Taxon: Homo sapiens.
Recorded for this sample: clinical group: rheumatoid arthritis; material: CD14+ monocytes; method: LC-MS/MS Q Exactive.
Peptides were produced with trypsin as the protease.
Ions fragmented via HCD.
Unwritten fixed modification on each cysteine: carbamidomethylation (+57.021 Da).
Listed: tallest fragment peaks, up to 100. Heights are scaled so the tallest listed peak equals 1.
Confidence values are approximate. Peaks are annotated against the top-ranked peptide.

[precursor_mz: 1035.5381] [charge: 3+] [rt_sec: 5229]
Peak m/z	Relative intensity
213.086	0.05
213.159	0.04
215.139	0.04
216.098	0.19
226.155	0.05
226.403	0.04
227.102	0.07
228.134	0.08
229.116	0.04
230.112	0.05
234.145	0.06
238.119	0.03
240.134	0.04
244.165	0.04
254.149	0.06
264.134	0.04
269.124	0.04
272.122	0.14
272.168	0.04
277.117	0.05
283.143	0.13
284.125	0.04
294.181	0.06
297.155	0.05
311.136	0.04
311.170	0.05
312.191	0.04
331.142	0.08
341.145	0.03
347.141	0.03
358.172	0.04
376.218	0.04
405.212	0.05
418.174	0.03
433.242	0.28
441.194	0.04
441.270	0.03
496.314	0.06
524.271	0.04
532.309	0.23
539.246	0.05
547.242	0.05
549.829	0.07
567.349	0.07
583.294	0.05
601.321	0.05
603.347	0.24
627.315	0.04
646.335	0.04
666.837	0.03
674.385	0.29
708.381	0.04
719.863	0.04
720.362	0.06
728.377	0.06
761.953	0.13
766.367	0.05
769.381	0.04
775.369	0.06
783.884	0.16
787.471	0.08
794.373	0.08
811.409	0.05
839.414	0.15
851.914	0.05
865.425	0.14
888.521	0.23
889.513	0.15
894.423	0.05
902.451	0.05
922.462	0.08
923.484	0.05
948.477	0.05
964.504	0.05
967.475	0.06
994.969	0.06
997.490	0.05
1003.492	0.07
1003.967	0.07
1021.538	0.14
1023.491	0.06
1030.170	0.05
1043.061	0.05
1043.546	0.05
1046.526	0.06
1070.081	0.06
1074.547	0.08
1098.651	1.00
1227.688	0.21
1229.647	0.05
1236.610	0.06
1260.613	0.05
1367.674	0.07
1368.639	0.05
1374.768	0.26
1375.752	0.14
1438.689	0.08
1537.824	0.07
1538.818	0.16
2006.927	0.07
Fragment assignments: 234.15 -> y2 +SK, 376.22 -> y4 +AA, 433.24 -> y5 +G, 532.31 -> y6 +V, 603.35 -> y7 +A, 674.39 -> y8 +A, 787.47 -> y9 +L, 888.52 -> y10 +T, 1098.65 -> y12 +PL, 549.83 -> y12(2+), 1227.69 -> y13 +E, 1374.77 -> y14 +F, 1537.82 -> y15 +Y, 272.12 -> b3 +AEA, 794.37 -> b8, 922.46 -> b9 +K, 1021.54 -> b10 +V, 1236.61 -> b12 +SQ, 1367.67 -> b13 +M, 1438.69 -> b14 +A, 719.86 -> b14(2+), 783.88 -> b15(2+) +Q, 865.43 -> b16(2+) +Y, 1003.49 -> b18(2+) +FE, 341.15 -> b4-18, 775.37 -> b15-17(2+), 994.97 -> b18-17(2+), 215.14 -> int(LT), 216.10 -> int(SQ), 227.10 -> int(EP), 228.13 -> int(AVG), 230.11 -> int(AAS), 277.12 -> int(FE), 283.14 -> int(YF-28), 294.18 -> int(PLT-18), 311.14 -> int(YF), 312.19 -> int(PLT), 331.14 -> int(QMA), 347.14 -> int(SQM), 418.17 -> int(SQMA), 496.31 -> int(PLTLA), 567.35 -> int(PLTLAA), 720.36 -> b14(2+) isotope, 1538.82 -> y15 isotope
Plausible peptides:
1) AEASQLGHKVSQMAQYFEPLTLAAVGAASK as its M+1 isotope	probable
PTMs: none; Molecular formula: C137H219N37O43S; Theoretical neutral mass: 3102.5808 Da; Intensity explained: 64%; Bonds covered: 19 of 29; Organism: Homo sapiens; Order taken from the database: A1-A3, S4-H8, S11-Q12, P19-L20, S29-K30